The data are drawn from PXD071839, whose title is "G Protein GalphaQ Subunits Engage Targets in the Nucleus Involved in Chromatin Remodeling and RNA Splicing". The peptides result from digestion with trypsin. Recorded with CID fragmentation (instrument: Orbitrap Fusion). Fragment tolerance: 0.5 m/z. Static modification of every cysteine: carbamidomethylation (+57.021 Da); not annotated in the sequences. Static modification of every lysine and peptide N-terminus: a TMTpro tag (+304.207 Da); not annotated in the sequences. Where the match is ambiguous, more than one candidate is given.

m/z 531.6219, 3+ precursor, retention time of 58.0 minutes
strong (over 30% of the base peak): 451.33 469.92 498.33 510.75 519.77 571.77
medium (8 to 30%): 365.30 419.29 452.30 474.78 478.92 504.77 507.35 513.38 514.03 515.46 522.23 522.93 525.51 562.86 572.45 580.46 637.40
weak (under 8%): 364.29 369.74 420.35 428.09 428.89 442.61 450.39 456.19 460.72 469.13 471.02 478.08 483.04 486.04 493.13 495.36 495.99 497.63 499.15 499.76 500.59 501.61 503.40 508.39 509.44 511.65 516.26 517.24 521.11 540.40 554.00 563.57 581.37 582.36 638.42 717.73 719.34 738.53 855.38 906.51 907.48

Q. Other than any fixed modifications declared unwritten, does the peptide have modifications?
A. No, none.

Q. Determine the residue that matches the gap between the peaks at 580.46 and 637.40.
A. gap=56.94; residue=glycine (G); residue mass=57.02

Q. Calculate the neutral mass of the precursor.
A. 1591.844 Da, calculated as (m/z − 1.00728) × 3.

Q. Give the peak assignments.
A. b_7-H2O^2 at 469.92, y_1 at 451.33, b_9^2 at 571.77, b_8-H2O^2 at 498.33, y_3 at 637.40, b_7^2 at 478.92, y_2 at 580.46, b_8^2 at 507.35, b_6-H2O^2 at 419.29, b_9-H2O^2 at 562.86, y_1 13C at 452.30, y_4 at 738.53, y_3 13C at 638.42, b_6 at 855.38, y_2 13C at 581.37, a_1 at 364.29

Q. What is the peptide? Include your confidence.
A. {"SSSSTTTGEK": "firm, 99%"}

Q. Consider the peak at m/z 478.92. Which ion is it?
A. Identity of m/z 478.92: b_7^2 - the first 7 residues (SSSSTTT), charge 2+.